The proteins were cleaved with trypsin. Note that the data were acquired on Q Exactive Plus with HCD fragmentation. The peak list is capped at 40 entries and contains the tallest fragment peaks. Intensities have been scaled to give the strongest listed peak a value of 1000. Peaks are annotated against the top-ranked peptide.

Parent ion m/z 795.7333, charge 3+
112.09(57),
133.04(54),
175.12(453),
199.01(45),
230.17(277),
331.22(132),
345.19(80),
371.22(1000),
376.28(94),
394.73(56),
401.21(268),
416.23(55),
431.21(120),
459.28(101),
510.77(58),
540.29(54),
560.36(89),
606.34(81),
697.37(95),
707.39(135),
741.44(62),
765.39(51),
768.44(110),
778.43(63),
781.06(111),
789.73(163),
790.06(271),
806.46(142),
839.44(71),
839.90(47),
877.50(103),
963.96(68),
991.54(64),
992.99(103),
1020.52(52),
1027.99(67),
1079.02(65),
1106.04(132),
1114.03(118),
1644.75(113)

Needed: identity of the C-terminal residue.
It is arginine (R).

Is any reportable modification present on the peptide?
Yes, this peptide carries a TMT 6/10/11-plex tag on the N-terminus and carbamidomethylation on C9.

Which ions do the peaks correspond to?
112.09: immonium R-NH3 | 133.04: immonium C(cam) | 175.12: y1+ | 230.17: whole tag | 331.22: b1+ | 371.22: y6++ | 401.21: y3+ | 459.28: b2+ | 540.29: y4-NH3+ | 606.34: b3+ | 707.39: b4+ | 741.44: y6+ | 789.73: parent-H2O+++ | 790.06: parent-NH3+++ | 806.46: b5+ | 839.44: y7-NH3+ | 839.90: y15++ | 877.50: b6+ | 963.96: y17++ | 991.54: b8+ | 992.99: b16++ | 1027.99: y18++ | 1106.04: b18++ | 1644.75: b13+

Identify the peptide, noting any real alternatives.
[TMT6plex]-TQFTVAGGC[Carbamidomethyl]TNYDALRPER, 0.99

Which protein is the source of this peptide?
Periplasmic [NiFe] hydrogenase large subunit (DQK91_07035, A0A6P1ZIP9), residues 223 to 241.

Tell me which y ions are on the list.
y1, y3, y6, y15, y17 and y18.